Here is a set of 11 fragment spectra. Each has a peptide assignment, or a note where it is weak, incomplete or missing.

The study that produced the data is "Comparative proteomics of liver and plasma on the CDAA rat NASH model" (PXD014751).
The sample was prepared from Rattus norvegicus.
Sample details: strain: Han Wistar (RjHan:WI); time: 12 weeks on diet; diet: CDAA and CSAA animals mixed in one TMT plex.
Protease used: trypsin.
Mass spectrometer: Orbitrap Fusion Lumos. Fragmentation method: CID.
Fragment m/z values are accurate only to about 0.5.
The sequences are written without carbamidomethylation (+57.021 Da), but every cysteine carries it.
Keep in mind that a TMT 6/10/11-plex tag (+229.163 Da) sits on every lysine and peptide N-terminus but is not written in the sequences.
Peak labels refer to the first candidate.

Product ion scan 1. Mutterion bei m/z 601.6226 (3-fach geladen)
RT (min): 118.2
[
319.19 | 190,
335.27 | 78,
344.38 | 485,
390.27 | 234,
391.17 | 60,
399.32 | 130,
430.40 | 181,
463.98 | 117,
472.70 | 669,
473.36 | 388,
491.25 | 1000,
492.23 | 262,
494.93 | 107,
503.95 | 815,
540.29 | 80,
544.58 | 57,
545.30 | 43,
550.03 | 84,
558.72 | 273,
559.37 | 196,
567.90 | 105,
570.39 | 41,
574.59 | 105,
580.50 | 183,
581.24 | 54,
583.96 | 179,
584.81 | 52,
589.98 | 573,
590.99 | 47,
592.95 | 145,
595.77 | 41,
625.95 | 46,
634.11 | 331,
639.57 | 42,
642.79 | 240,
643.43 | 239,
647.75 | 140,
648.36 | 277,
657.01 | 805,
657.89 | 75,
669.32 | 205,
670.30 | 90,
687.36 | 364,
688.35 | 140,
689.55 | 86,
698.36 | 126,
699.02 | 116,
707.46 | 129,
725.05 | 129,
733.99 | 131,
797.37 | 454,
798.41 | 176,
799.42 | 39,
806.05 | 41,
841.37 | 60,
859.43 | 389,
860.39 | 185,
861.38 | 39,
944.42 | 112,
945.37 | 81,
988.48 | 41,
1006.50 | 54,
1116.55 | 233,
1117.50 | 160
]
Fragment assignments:
319.19: y3 +GSR
390.27: y4 +A
491.25: y5 +T
687.36: y7 +PV
344.38: y7²⁺
859.43: y9 +N[Deamidated]G
430.40: y9²⁺
1006.50: y10 +M[Oxidation]
503.95: y10²⁺
567.90: y11²⁺ +Q
540.29: b2 +FY
669.32: b3 +E
797.37: b4 +Q
944.42: b5 +M[Oxidation]
472.70: b5²⁺
657.01: b9²⁺
707.46: b10²⁺ +T
841.37: y9-H2O
988.48: y10-H2O
647.75: b9-H2O²⁺
698.36: b10-H2O²⁺
733.99: b11-H2O²⁺
806.05: b13-H2O²⁺
558.72: b7²⁺ or y11-H2O²⁺
1116.55: b7 or y11-H2O
595.77: p-H2O³⁺
391.17: y4 M+1
492.23: y5 M+1
670.30: b3 M+1
688.35: y7 M+1
798.41: b4 M+1
860.39: y9 M+1
945.37: b5 M+1
Rank 1: FYEQM[Oxidation]N[Deamidated]GPVTAGSR
Estimated confidence: 95%
Other contenders: -

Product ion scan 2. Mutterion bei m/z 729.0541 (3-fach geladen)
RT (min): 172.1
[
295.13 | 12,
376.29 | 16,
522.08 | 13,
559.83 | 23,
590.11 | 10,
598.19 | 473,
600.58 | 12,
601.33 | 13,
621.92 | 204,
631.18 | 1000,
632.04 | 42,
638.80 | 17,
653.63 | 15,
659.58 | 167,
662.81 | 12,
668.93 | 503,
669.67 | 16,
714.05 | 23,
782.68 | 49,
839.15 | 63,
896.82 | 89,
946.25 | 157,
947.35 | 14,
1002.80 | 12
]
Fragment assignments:
621.92: y5
714.05: b4
782.68: b12²⁺
839.15: b13²⁺ +I
896.82: b14²⁺ +D
946.25: b15²⁺ +V
631.18: b15³⁺
668.93: b16³⁺ +I
Rank 1: ILEEGMAARPEHIDVIY
Estimated confidence: 85%
Other contenders: another sequence or form (15%)

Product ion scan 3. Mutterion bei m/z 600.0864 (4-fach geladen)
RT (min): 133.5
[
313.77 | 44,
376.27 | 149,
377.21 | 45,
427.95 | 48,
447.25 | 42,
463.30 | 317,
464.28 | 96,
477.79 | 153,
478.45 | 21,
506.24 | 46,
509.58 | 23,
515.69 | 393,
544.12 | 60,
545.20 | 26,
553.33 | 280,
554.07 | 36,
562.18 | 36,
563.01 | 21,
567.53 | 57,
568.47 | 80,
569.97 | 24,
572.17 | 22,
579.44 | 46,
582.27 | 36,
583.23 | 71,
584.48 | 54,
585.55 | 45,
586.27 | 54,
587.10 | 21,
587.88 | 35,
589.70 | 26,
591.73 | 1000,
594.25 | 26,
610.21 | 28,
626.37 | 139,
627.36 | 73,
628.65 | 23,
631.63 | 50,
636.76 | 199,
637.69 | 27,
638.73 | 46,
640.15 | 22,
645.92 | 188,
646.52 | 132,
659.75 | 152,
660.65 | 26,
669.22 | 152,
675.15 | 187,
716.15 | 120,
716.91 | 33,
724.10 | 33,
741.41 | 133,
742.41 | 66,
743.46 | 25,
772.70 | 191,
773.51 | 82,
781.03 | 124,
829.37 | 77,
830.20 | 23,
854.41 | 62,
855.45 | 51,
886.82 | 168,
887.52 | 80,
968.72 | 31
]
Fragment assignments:
376.27: y1 +K
463.30: y2 +S
626.37: y3 +Y
741.41: y4 +D
659.75: b10²⁺
716.15: b11²⁺ +I
477.79: b11³⁺
772.70: b12²⁺ +L
515.69: b12³⁺
886.82: b14²⁺ +LD
591.73: b14³⁺
645.92: b15³⁺ +Y
553.33: b8-H2O²⁺ or b13³⁺
377.21: y1 M+1
464.28: y2 M+1
627.36: y3 M+1
742.41: y4 M+1
Rank 1: SLNLNTNHGHILLDYSK
Estimated confidence: 99%
Other contenders: -

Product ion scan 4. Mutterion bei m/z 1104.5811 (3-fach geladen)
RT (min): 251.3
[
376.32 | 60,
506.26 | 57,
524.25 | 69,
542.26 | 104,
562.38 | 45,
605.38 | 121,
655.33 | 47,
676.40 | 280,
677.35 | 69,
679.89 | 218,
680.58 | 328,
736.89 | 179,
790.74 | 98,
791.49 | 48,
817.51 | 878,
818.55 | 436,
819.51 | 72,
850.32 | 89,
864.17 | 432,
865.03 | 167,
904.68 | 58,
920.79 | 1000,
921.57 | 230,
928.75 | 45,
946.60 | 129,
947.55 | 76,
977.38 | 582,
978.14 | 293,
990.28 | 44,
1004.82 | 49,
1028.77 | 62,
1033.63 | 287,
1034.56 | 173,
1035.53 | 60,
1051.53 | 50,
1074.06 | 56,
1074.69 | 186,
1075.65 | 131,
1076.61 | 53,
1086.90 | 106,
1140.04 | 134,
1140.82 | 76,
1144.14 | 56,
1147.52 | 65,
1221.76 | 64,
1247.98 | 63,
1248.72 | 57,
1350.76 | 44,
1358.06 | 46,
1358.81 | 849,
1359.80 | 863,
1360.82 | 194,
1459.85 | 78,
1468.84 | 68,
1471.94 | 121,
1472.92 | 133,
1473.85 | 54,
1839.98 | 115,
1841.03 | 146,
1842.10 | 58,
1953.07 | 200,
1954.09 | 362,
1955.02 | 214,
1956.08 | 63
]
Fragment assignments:
376.32: y1 +K
562.38: y2 +W
817.51: y5 +PGT
946.60: y6 +E
1033.63: y7 +S
1358.81: y10 +PDI
679.89: y10²⁺
1471.94: y11 +I
736.89: y11²⁺
605.38: b3 +EVF
676.40: b4 +A
1074.69: b8
1221.76: b9 +F
790.74: b12²⁺ +QDD
864.17: b13²⁺ +F
1839.98: b14 +I
920.79: b14²⁺
1953.07: b15 +I
977.38: b15²⁺
1140.04: b18²⁺ +PDI
1247.98: b20²⁺ +SE
1074.06: b17-H2O²⁺
677.35: b4 M+1
818.55: y5 M+1
947.55: y6 M+1
1034.56: y7 M+1
1075.65: b8 M+1
1359.80: y10 M+1
1472.92: y11 M+1
1841.03: b14 M+1
Rank 1: EVFAPTSIFQDDFIIPDISEPGTWK isolated at M+1
Estimated confidence: 75%
Other contenders: EVFAPTSIFQ[Deamidated]DDFIIPDISEPGTWK (15%)
Deamidation and a 13C precursor both add about 1 Da.

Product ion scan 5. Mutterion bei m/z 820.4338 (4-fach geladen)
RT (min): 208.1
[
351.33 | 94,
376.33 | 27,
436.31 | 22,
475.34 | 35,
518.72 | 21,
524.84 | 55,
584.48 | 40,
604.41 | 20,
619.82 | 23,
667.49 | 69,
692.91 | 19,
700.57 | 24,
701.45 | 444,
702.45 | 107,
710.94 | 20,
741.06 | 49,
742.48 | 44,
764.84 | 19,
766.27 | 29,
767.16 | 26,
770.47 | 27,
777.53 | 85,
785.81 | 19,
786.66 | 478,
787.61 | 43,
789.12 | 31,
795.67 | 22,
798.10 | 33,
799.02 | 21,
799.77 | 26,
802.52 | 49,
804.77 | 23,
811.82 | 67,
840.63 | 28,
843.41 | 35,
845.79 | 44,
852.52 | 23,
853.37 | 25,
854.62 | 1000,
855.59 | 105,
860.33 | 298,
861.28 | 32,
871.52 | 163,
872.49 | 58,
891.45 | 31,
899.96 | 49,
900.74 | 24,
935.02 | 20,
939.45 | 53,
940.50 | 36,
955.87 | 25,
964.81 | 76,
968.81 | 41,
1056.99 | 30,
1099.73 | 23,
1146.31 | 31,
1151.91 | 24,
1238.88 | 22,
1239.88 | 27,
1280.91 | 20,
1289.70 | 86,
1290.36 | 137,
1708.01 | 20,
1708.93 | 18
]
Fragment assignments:
376.33: y1 +K
475.34: y2 +V
604.41: y3 +E
701.45: y4 +P
351.33: y4²⁺
802.52: y5 +T
786.66: y9²⁺
899.96: y11²⁺ +NI
964.81: y12²⁺ +E
852.52: b5
939.45: b6 +S
741.06: b11²⁺
798.10: b12²⁺ +N
1708.01: b13 +I
854.62: b13²⁺
1146.31: b16²⁺ +PEK
1289.70: b18²⁺ +WT
777.53: y9-H2O²⁺
702.45: y4 M+1
940.50: b6 M+1
1708.93: b13 M+1
Rank 1: CFSIDSPDSLENIPEKWTPEVK
Estimated confidence: 99%
Other contenders: -

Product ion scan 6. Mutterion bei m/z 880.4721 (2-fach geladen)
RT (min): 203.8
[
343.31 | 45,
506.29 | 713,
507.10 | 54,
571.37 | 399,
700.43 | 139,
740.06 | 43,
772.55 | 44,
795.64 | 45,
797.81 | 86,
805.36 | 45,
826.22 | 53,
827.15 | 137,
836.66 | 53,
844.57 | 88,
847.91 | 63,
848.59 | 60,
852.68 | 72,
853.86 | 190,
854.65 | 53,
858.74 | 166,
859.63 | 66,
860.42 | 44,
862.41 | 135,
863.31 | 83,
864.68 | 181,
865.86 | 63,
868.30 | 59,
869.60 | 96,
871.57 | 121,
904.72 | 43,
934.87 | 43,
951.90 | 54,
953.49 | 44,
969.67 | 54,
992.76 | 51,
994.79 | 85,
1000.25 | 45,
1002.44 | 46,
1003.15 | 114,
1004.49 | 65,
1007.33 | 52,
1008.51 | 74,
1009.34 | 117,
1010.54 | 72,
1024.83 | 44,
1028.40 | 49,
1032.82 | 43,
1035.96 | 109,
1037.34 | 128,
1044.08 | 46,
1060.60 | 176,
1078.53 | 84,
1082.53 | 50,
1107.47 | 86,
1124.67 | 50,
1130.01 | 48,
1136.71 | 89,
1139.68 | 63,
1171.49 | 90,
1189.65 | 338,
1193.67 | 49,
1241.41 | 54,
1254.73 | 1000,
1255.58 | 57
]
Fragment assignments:
506.29: y4
862.41: y8
1060.60: y10 +PT
1189.65: y11 +E
343.31: b1 +L
571.37: b3 +LD
700.43: b4 +E
969.67: b7 +PTA
1139.68: b9 +GL
1254.73: b10 +D
1008.51: b8-H2O
871.57: p-H2O²⁺
507.10: y4 M+1
863.31: y8 M+1
1255.58: b10 M+1
Rank 1: LLDEPTAGLDPFSR
Estimated confidence: 99%
Other contenders: -

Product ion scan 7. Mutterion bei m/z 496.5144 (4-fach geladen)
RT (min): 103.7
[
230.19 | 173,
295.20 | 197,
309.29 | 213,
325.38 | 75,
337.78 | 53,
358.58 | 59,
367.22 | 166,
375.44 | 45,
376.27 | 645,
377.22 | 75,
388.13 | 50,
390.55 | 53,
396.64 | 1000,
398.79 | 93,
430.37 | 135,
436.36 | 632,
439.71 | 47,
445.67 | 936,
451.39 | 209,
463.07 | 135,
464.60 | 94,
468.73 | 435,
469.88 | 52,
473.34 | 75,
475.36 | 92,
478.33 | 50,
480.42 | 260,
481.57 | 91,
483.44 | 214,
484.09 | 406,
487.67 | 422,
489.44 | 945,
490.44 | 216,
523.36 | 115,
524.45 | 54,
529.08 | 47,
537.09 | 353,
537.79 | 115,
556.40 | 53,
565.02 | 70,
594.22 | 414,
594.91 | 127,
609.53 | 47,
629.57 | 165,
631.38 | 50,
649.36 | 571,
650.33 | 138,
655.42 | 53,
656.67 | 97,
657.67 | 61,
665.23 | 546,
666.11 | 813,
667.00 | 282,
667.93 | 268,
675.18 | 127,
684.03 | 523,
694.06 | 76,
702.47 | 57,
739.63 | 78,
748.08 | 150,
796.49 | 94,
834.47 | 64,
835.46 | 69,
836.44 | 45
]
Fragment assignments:
376.27: y1 +K
489.44: y2 +L
649.36: y3 +C
796.49: y4 +F
398.79: y4²⁺
655.42: y8²⁺
684.03: y9²⁺ +G
367.22: b1 +H
480.42: b2 +I
309.29: b3²⁺ +H
337.78: b4²⁺ +G
468.73: b6²⁺ +FD
594.22: b8²⁺ +HN
396.64: b8³⁺
445.67: b9³⁺ +F
748.08: b10²⁺ +C
631.38: y3-H2O
537.09: b7²⁺ or b11³⁺
377.22: y1 M+1
481.57: b2 M+1
490.44: y2 M+1
650.33: y3 M+1
Rank 1: HIHGFDHNFCLK
Estimated confidence: 99%
Other contenders: -

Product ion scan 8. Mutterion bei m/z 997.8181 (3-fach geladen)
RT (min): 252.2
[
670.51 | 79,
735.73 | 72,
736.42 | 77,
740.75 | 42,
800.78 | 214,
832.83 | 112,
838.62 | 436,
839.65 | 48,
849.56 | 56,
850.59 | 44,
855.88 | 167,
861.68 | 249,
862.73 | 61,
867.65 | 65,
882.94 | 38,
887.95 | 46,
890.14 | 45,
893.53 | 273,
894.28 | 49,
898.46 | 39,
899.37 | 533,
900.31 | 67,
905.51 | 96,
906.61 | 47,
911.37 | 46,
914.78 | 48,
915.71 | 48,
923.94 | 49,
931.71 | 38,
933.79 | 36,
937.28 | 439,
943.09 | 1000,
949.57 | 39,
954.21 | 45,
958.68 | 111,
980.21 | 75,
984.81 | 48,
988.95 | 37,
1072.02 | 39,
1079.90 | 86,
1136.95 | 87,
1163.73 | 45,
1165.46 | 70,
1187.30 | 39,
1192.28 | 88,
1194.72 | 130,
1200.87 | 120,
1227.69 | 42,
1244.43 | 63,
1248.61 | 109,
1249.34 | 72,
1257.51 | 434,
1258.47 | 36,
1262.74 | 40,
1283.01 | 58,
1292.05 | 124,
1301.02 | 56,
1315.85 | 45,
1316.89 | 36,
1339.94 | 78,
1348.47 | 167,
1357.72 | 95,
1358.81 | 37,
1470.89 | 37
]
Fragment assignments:
1163.73: y11
1194.72: b9
1357.72: b10 +Y
1470.89: b11 +I
800.78: b12²⁺ +E
958.68: b15²⁺ +DNS
1079.90: b17²⁺ +NQ
1136.95: b18²⁺ +N
1200.87: b20²⁺ +GA
1257.51: b21²⁺ +I
1348.47: b23-H2O²⁺
1292.05: b22-H2O²⁺ or b22-NH3²⁺
1358.81: b10 M+1
Rank 1: LSDFGQETSYIEDNSNQNGAISLIF
Estimated confidence: 60%
Other contenders: another sequence or form (40%)

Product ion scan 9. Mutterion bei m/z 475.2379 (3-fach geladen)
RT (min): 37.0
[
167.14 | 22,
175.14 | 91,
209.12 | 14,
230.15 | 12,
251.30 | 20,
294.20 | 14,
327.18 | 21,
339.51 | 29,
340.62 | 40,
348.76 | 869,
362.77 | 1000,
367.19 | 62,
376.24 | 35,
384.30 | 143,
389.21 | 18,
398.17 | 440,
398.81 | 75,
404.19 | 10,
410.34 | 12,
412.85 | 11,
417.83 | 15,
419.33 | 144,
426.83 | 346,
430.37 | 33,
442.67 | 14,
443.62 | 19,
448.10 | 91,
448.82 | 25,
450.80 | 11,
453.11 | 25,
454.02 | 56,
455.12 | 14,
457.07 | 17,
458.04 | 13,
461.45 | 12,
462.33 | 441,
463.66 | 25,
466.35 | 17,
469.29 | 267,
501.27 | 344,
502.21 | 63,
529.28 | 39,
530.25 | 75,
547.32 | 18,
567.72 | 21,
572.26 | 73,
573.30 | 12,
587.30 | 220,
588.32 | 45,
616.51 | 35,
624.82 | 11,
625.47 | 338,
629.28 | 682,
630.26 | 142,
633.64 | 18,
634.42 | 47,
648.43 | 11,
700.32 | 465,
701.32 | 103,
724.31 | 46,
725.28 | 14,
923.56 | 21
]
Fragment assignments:
175.14: y1 +R
501.27: y4 +PND
572.26: y5 +A
629.28: y6 +G
700.32: y7 +A
419.33: y8²⁺ +H
448.10: y9²⁺ +G
529.28: y10²⁺ +Y
367.19: b1 +H
530.25: b2 +Y
587.30: b3 +G
724.31: b4 +H
362.77: b4²⁺
398.17: b5²⁺ +A
426.83: b6²⁺ +G
923.56: b7 +A
462.33: b7²⁺
567.72: b9²⁺ +PN
625.47: b10²⁺ +D
469.29: p-H2O³⁺
573.30: y5 M+1
588.32: b3 M+1
630.26: y6 M+1
701.32: y7 M+1
725.28: b4 M+1
Rank 1: HYGHAGAPNDR
Estimated confidence: 99%
Other contenders: -

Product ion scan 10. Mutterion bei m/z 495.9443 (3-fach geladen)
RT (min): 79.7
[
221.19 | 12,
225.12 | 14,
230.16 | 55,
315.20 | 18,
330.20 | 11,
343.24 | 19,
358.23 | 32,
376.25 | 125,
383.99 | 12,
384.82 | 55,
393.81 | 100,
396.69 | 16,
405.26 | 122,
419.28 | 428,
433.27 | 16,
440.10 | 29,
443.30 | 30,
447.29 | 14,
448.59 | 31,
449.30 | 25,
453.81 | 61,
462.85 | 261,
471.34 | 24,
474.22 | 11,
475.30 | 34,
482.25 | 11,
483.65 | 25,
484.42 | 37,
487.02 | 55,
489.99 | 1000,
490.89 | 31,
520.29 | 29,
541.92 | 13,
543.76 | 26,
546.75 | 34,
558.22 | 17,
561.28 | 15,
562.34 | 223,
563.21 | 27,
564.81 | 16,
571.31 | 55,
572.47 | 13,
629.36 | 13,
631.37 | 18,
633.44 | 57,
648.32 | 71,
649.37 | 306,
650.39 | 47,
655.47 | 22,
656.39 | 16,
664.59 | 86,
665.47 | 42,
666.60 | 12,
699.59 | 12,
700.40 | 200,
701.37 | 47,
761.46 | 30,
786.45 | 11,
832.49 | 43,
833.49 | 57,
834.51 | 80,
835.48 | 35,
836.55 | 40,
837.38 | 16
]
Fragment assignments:
376.25: y1 +K
562.34: y2 +W
649.37: y3 +S
786.45: y4 +H
393.81: y4²⁺
443.30: b3 +AAA
571.31: b4 +Q
700.40: b5 +E
419.28: b6²⁺ +H
462.85: b7²⁺ +S
358.23: y1-H2O
489.99: p-H2O³⁺
563.21: y2 M+1
572.47: b4 M+1
650.39: y3 M+1
701.37: b5 M+1
Rank 1: AAAQEHSWK
Estimated confidence: 99%
Other contenders: -

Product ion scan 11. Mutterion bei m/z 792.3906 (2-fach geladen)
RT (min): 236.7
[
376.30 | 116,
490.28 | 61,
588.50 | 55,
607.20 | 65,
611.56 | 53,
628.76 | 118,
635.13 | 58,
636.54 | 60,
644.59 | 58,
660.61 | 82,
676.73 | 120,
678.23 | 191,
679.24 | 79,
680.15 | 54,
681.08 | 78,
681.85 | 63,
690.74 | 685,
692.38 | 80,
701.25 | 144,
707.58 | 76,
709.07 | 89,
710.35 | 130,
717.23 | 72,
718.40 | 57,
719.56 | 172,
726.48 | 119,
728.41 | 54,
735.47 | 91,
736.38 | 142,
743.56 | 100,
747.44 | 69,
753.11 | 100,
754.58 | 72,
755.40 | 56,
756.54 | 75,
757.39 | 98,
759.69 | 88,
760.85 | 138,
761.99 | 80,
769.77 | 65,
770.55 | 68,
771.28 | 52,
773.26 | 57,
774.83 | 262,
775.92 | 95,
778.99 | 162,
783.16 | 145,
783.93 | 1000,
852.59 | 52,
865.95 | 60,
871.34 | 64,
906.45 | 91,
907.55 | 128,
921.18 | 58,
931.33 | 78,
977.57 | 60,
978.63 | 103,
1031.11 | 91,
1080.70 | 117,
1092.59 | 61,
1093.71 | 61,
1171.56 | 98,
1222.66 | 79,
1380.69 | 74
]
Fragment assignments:
607.20: y5
678.23: y6 +A
490.28: b2 +LF
692.38: b4 +DS
906.45: b6 +TI
977.57: b7 +A
1092.59: b8 +D
773.26: y7-H2O
783.16: p-H2O²⁺
679.24: y6 M+1
Rank 1: LFDSTIADEGTW
Estimated confidence: 65%
Other contenders: another sequence or form (35%)